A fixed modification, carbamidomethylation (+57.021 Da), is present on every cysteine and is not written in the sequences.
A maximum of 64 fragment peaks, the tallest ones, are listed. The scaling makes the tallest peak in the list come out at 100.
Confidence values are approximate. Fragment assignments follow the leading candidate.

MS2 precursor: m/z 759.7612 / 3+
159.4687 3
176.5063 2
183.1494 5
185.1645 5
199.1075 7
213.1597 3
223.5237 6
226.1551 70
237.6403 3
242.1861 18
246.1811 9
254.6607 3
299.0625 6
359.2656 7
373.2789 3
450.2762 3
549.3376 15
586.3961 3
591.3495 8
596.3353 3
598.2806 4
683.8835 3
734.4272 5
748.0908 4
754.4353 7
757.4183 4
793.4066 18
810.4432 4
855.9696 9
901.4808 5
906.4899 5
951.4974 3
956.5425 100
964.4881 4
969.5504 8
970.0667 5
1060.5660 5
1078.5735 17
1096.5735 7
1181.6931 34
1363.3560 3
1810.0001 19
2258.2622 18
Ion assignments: y2+ 246.1811, y3+ 359.2656, y5+ 586.3961, y9+ 956.5425, y11+ 1181.6931, y11++ 591.3495, y16++ 855.9696, y17+ 1810.0001, y18++ 969.5504, b4-H2O+ 450.2762, b5-H2O+ 549.3376, b7-H2O+ 793.4066, b8-H2O+ 906.4899, b10-H2O+ 1078.5735, b18-NH3++ 951.4974, a2+ 199.1075, int VL-CO 185.1645, int VL 213.1597, int PK 226.1551, int LK 242.1861, int PSGEQV 598.2806
ID: EPLKVEDIATPKPSGEQVLVK, probability 90%
Taxon: Nitrososphaera viennensis; Neutral mass: 2276.262 Da; Stretches of unproven order: E1-L3, E6-T10, P11-K12, P13-E16, Q17-V18, V20-K21

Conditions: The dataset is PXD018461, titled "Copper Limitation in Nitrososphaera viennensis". Organism of origin: Nitrososphaera viennensis EN76. The peptides result from digestion with trypsin. Run on Q Exactive Plus. These are deconvoluted peaks, so an ion of higher charge, the precursor included, can appear at its 1+ m/z.